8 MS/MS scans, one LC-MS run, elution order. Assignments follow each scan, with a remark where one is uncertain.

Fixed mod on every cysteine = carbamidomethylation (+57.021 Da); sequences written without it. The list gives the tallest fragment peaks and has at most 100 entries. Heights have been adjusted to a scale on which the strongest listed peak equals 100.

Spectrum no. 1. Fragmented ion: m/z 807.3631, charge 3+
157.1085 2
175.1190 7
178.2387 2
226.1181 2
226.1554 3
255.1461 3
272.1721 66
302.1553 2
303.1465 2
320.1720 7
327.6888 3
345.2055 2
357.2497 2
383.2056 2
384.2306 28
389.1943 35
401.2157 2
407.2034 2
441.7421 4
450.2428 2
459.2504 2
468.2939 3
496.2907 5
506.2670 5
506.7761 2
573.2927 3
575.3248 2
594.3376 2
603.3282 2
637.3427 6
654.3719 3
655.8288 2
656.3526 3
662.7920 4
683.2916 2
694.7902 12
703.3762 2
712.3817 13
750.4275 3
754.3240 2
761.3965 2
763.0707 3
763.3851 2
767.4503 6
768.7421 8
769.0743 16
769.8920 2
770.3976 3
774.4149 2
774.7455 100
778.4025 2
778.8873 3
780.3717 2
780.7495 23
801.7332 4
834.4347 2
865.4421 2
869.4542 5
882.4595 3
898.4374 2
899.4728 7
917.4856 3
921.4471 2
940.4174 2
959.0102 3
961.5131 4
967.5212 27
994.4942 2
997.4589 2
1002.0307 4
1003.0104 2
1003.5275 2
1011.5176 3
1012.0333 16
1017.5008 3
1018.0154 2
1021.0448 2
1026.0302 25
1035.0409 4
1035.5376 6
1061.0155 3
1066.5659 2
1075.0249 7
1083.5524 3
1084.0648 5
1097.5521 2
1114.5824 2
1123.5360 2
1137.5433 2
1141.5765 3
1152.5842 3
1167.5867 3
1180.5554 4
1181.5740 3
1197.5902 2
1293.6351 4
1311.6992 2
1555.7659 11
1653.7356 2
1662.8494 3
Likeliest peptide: SST(ph)PEGNDVAGSLGDEGLERPPR
Estimated confidence: speculative, 35%
Next best: S(ph)STPEGNDVAGSLGDEGLERPPR, speculative, 35%; SS(ph)TPEGNDVAGSLGDEGLERPPR, speculative, 15%
Fragment annotation (first sequence): y1-H2O at 157.1085, y1 at 175.1190, y2-NH3 at 255.1461, y2 at 272.1721, y5++ at 327.6888, internal-ERP at 383.2056, y6++ at 384.2306, internal-LERP at 496.2907, y5-NH3 at 637.3427, y5 at 654.3719, y6-NH3 at 750.4275, y6 at 767.4503

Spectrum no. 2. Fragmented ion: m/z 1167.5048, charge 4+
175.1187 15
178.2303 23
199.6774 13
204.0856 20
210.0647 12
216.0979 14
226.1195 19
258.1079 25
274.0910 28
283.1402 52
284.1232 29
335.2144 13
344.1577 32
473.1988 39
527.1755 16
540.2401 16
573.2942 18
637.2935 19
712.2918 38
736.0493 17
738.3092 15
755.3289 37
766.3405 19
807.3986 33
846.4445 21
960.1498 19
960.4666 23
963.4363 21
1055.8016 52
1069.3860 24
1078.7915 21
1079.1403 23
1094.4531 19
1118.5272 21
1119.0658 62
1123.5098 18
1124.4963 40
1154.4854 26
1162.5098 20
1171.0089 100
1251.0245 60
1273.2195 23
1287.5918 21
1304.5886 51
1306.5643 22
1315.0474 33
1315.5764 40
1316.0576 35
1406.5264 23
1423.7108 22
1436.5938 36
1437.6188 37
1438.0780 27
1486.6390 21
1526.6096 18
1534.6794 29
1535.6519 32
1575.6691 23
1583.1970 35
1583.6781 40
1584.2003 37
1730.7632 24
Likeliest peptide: TNQEPGQPDAAPES(ph)PPVGWQCPGCTFINKPTRPGCEMCCR
Estimated confidence: good, 90%
Fragment annotation: y1 at 175.1187, b2 at 216.0979, internal-DAA at 258.1079, internal-PGQ at 283.1402, internal-EPG at 284.1232, b3 at 344.1577, b4 at 473.1988, y11++ at 712.2918, b7-NH3 at 738.3092, b7 at 755.3289, y15++ at 963.4363, y26+++ at 1055.8016, y8 at 1069.3860, y28+++ at 1154.4854, y19-NH3++ at 1162.5098, y19++ at 1171.0089, y20++ at 1251.0245, y21-NH3++ at 1306.5643, y21++ at 1315.0474, y11-NH3 at 1406.5264, y23++ at 1436.5938, y25++ at 1534.6794, y26++ at 1583.1970, y29-H3PO4++ at 1730.7632

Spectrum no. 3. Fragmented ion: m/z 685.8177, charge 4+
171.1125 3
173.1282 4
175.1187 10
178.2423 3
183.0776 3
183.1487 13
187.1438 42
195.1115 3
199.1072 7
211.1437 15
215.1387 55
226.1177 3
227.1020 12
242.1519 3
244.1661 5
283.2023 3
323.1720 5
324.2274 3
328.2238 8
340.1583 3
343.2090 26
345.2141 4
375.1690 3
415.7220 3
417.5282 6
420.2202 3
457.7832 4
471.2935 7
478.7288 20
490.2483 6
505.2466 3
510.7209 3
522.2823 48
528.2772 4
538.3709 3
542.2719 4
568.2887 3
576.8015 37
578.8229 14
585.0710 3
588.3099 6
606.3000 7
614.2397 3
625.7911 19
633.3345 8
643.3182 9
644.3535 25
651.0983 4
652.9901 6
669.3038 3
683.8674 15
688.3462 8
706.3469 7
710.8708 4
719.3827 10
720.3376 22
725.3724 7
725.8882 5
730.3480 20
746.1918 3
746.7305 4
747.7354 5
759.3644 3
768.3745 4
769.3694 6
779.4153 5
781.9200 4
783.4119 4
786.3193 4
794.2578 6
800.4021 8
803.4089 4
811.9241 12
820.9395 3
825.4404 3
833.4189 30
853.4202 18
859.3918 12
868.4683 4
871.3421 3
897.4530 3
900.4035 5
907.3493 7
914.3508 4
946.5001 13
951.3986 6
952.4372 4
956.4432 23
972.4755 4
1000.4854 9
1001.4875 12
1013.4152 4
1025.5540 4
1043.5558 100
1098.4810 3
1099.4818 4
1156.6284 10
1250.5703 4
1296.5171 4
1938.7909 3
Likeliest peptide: SSSCGDAELLGQATLPVGS(ph)PSRPMSR
Estimated confidence: good, 85%
Fragment annotation: y1 at 175.1187, y7++ at 415.7220, y11+++ at 417.5282, y4 at 490.2483, y10-H3PO4++ at 528.2772, y11-H3PO4++ at 576.8015, y11++ at 625.7911, y12-H3PO4++ at 633.3345, y13-H3PO4++ at 683.8674, y14-H3PO4++ at 719.3827, y14-H2O++ at 759.3644, y14++ at 768.3745, y15-H3PO4++ at 783.4119, b8 at 794.2578, y16-H3PO4++ at 811.9241, y17-H3PO4++ at 868.4683, b9 at 907.3493, y11 at 1250.5703
Apparently also in the isolation window: TIIPLISQCTPK, charge 2, m/z 685.89; its peaks: b2 at 215.1387, y2 at 244.1661, b3 at 328.2238, y3 at 345.2141, y4 at 505.2466, y6 at 720.3376, y7 at 833.4189, y8 at 946.5001, y9 at 1043.5558

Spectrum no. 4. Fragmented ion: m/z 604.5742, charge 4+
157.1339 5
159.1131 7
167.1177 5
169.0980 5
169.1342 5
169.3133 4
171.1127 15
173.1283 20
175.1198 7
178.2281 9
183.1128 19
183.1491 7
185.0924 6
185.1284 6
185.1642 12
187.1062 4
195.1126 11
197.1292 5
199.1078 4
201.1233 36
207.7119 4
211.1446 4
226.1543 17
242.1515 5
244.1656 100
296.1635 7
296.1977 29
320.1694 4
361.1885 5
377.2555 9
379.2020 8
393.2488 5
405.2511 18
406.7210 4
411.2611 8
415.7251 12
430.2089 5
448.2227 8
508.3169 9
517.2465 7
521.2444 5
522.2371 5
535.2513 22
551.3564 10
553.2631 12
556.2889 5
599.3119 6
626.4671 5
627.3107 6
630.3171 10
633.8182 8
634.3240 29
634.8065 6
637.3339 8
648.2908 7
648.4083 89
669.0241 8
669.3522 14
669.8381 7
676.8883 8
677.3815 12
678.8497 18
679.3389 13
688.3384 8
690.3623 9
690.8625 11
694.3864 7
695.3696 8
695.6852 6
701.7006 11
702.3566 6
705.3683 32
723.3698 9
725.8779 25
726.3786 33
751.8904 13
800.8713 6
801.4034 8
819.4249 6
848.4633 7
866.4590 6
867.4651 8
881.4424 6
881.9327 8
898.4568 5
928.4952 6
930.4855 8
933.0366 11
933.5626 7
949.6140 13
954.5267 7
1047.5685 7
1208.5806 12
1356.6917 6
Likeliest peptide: VTIPPPSSSVAISNHVT(ph)PPPIPK
Estimated confidence: good, 90%
Next best: VTIPPPSSSVAIS(ph)NHVTPPPIPK, speculative, 10%
Fragment annotation (first sequence): a2 at 173.1283, b2-H2O at 183.1128, b2 at 201.1233, y2-H2O at 226.1543, y2 at 244.1656, b3-H2O at 296.1977, b4-H2O at 393.2488, internal-IPPP at 405.2511, b4 at 411.2611, b5 at 508.3169, y5 at 551.3564, internal-PPPSSS at 553.2631, y11++ at 633.8182, y6 at 648.4083, y13-H3PO4++ at 676.8883, y12++ at 690.3623, y12++ 13C at 690.8625, y13++ at 725.8779, y13++ 13C at 726.3786, b9-H2O at 848.4633, b9 at 866.4590, y8 at 928.4952

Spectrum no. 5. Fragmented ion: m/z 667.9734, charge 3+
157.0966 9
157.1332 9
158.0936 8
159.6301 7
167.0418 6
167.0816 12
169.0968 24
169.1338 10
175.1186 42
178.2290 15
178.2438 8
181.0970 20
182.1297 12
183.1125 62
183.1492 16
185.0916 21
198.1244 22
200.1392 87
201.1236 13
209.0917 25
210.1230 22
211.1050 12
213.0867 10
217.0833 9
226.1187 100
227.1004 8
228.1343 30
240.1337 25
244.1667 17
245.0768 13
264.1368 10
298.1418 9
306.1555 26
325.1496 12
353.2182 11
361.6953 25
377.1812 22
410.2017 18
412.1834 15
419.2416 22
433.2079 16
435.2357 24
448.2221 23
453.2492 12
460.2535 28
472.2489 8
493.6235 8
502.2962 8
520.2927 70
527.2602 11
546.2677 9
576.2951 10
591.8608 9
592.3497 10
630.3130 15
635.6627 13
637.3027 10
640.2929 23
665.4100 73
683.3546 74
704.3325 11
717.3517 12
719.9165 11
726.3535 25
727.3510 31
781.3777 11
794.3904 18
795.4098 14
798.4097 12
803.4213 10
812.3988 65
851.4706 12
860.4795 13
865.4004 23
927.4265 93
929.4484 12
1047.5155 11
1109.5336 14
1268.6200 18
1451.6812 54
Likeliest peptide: QVPQPSSAS(ph)LDEYTLMR
Estimated confidence: fair, 80%
Next best: QVPQPSS(ph)ASLDEYTLMR, speculative, 10%; QVPQPS(ph)SASLDEYTLMR, speculative, 10%
Fragment annotation (first sequence): internal-PS-CO at 157.0966, y1-NH3 at 158.0936, internal-PS-H2O at 167.0816, y1 at 175.1186, internal-PS at 185.0916, internal-PQ-CO at 198.1244, a2 at 200.1392, y3++ at 210.1230, b2-NH3 at 211.1050, internal-DE-CO at 217.0833, internal-PQ at 226.1187, b2 at 228.1343, internal-DE at 245.0768, y2 at 306.1555, internal-PQPS at 410.2017, y3 at 419.2416, b4-H2O at 435.2357, b4 at 453.2492, y4 at 520.2927, y5 at 683.3546, y13-H3PO4++ at 726.3535, y6-H2O at 794.3904, b8 at 795.4098, y6 at 812.3988, y7 at 927.4265, y9-H3PO4 at 1109.5336, y13-H3PO4 at 1451.6812

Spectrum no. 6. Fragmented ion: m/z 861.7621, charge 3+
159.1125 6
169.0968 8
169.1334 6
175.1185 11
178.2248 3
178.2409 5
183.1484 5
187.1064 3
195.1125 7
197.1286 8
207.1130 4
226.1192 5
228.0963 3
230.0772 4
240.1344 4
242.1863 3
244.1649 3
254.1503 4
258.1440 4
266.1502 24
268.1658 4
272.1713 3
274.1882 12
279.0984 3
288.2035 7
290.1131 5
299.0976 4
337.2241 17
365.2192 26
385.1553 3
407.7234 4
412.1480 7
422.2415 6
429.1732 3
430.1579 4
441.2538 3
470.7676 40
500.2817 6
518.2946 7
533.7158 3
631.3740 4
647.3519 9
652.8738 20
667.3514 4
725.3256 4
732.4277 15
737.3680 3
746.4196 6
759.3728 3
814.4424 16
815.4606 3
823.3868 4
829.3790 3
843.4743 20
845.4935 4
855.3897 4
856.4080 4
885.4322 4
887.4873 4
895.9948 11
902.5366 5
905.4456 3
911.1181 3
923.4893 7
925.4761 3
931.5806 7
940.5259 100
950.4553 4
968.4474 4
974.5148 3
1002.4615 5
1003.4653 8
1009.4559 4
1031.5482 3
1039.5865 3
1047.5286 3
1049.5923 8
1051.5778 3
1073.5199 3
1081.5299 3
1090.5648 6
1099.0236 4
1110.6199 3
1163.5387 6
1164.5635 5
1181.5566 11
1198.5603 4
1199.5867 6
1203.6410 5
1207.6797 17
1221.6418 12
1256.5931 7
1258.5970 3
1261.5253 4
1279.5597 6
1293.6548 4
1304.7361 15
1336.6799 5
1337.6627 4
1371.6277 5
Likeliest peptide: SVATGPM(ox)T(ph)PQAAAPPAVPPVFPEVR
Estimated confidence: fair, 70%
Next best: SVAT(ph)GPM(ox)TPQAAAPPAVPPVFPEVR, speculative, 20%; S(ph)VATGPM(ox)TPQAAAPPAVPPVFPEVR, speculative, 10%
Fragment annotation (first sequence): a2 at 159.1125, b2-H2O at 169.0968, internal-VP-CO at 169.1334, y1 at 175.1185, b2 at 187.1064, internal-PP at 195.1125, internal-VP at 197.1286, internal-PQ at 226.1192, b3-H2O at 240.1344, b3 at 258.1440, internal-APP at 266.1502, internal-PAV at 268.1658, y2 at 274.1882, internal-PPAV at 365.2192, y7++ at 422.2415, y8++ at 470.7676, y4 at 500.2817, y5 at 647.3519, y12++ at 652.8738, y6 at 746.4196, y16-H2O++ at 814.4424, y7 at 843.4743, y8-NH3 at 923.4893, y8 at 940.5259, b10-H3PO4 at 968.4474, y9 at 1039.5865, y10 at 1110.6199, b13-H3PO4 at 1181.5566, y11 at 1207.6797, b13-H2O at 1261.5253, b13 at 1279.5597, y12 at 1304.7361

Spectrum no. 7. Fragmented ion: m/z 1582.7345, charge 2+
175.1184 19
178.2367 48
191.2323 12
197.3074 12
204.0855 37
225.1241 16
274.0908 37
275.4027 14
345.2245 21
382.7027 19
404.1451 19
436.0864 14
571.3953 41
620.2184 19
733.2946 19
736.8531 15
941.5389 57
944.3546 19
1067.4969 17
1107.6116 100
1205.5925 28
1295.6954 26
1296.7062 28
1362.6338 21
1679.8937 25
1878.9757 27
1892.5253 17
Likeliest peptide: DTSSNDINGGVEPTPSTVSTPS(ph)PSADLLGLR
Estimated confidence: good, 90%
Fragment annotation: y1 at 175.1184, y3 at 345.2245, y5 at 571.3953, b6 at 620.2184, b7 at 733.2946, y9 at 941.5389, b10-NH3 at 944.3546, y11-H3PO4 at 1107.6116, y11 at 1205.5925, y13-H3PO4 at 1295.6954, y13-H3PO4 13C at 1296.7062, y17-H3PO4 at 1679.8937

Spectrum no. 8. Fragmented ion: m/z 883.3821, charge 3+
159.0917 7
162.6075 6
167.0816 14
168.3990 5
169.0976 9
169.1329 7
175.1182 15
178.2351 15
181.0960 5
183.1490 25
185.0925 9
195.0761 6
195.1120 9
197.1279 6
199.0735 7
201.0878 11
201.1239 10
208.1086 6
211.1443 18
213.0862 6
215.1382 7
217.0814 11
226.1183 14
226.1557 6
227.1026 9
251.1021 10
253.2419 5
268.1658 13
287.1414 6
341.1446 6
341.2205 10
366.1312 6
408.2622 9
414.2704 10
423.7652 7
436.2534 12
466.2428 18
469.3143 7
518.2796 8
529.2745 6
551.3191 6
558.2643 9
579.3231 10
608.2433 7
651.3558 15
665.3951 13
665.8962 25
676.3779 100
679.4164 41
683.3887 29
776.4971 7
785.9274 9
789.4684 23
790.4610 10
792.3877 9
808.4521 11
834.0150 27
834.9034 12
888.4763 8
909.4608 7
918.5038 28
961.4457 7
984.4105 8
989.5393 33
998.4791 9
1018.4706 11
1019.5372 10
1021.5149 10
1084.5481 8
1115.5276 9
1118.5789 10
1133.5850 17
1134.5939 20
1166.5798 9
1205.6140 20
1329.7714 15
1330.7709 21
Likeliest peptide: LSYAS(ph)AES(ph)LETMSEAELPLGFSR
Estimated confidence: tentative, 40%
Next best: LSY(ph)ASAES(ph)LETMSEAELPLGFSR, speculative, 10%; LSY(ph)AS(ph)AESLETMSEAELPLGFSR, speculative, 10%; LSYAS(ph)AESLET(ph)MSEAELPLGFSR, speculative, 10%
Fragment annotation (first sequence): y1 at 175.1182, b2 at 201.1239, internal-PLG at 268.1658, y4 at 466.2428, y5 at 579.3231, y6 at 676.3779, y7 at 789.4684, y8 at 918.5038, b9-H3PO4 at 984.4105, y9 at 989.5393, y10 at 1118.5789, y11 at 1205.6140

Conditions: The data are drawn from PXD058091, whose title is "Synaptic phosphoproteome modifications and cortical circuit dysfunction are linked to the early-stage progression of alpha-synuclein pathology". Sample from Mus musculus. Recorded for this sample: strain: C57; material: sensorimotor cortex homogenate; treatment: alpha-synuclein preformed fibrils; time: 3 months post-injection; extract: phosphopeptide enrichment (PolyMAC). Protein digestion was performed with trypsin. Instrument = Orbitrap Fusion Lumos; fragmentation = HCD.